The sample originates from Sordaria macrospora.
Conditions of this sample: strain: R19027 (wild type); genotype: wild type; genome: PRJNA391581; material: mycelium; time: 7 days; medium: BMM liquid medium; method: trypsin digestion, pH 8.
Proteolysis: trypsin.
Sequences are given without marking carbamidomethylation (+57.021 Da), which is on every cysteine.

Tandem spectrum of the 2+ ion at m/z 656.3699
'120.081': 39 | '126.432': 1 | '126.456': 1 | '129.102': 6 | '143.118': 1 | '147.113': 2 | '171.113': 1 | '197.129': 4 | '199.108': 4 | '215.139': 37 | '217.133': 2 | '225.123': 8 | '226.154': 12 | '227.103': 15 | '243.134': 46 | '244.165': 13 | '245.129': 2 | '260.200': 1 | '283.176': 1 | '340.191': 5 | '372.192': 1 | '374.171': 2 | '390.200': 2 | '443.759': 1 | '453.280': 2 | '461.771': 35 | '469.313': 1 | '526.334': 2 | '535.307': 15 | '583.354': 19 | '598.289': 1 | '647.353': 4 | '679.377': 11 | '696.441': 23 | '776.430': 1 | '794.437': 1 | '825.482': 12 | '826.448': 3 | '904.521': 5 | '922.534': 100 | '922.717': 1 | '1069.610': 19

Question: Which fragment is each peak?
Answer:
147.113 y1 +K
244.165 y2 +P
469.313 y4 +PK
526.334 y5 +G
583.354 y6 +G
696.441 y7 +L
825.482 y8 +E
922.534 y9 +P
461.771 y9^2+
1069.610 y10 +F
535.307 y10^2+
243.134 b2 +EL
390.200 b3 +F
129.102 y1-18
226.154 y2-18
904.521 y9-18
225.123 b2-18
372.192 b3-18
598.289 b5-18
215.139 a2
143.118 int LG-28
171.113 int LG
199.108 int PE-28
217.133 int FP-28
227.103 int PE
245.129 int FP
283.176 int GPK
374.171 int FPE
120.081 Imm-F

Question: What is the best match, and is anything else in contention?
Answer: ELFPELGGPKPK
Assignment confidence: near certain
Alternatives: nothing close

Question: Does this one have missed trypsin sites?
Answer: Zero.